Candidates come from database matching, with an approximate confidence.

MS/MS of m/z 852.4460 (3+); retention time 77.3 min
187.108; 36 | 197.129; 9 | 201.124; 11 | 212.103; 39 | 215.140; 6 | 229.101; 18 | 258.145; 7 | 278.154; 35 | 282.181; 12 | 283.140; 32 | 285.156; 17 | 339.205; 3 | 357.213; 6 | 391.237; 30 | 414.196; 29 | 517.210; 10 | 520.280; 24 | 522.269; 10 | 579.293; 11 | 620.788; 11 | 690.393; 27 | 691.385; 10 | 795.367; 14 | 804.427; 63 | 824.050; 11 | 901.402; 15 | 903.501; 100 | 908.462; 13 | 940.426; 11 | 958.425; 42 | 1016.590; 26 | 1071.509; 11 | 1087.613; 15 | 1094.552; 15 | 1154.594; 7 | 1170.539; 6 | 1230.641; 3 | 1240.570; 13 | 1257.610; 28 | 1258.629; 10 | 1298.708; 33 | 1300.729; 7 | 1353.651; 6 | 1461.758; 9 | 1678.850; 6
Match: VSIGPSTVHTDYPNAIVNGLEIMK [99%]
PTMs: none
Molecular formula: C113H183N29O36S
Calculated mass: 2554.3101 Da
Mass error: +2.4 ppm
Share of listed intensity explained: 71%
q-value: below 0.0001
Precursor neutral mass: 2554.316 Da
Residues whose order the peaks leave open: V1-S2, I3-G4, P5-D11, P13-N14, G19-L20, M23-K24
Assignments: 278.154 y2, 391.237 y3, 520.280 y4, 690.393 y6, 804.427 y7, 903.501 y8, 1016.590 y9, 1087.613 y10, 1298.708 y12, 1461.758 y13, 187.108 b2, 357.213 b4, 1094.552 b11, 1257.610 b12, 282.181 b3-H2O, 339.205 b4-H2O, 201.124 int(SI), 212.103 int(PN), 258.145 int(SIG), 283.140 int(PNA), 285.156 int(NGL), 414.196 int(NGLE), 522.269 int(PSTVH)

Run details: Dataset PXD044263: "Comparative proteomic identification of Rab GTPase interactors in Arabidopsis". The material is from Arabidopsis thaliana. Sample details: strain: Col-0; material: roots; treatment: naphthyl acetic acid; dose: 5 µM; time: 3 days after treatment (17 days growth); medium: 0.3x Murashige and Skoog, 1% sucrose, liquid; extract: anti-GFP co-immunoprecipitation of crosslinked microsomes. The peptides result from digestion with trypsin. Acquired on Q Exactive.